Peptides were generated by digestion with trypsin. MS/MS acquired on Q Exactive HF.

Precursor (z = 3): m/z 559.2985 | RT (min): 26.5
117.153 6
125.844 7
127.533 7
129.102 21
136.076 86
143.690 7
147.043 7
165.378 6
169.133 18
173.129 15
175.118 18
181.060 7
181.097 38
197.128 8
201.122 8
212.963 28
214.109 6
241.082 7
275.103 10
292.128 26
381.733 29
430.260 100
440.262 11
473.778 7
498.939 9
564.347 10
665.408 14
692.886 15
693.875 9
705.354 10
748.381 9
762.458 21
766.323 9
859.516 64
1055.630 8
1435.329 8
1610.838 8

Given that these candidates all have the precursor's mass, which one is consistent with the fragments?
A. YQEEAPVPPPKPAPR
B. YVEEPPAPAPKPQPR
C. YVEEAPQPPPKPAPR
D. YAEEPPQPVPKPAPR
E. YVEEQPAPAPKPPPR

Chosen: A (YQEEAPVPPPKPAPR).

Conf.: 0.99
Peaks accounted for:
  430.260 y8²⁺
  136.076 Y immonium
  859.516 y8
  381.733 y7²⁺
  292.128 b2
  762.458 y7
  169.133 int PV-CO
  175.118 y1
  692.886 y13²⁺
  665.408 y6
  440.262 y4
  275.103 b2-NH3
  1055.630 y10
  197.128 int PV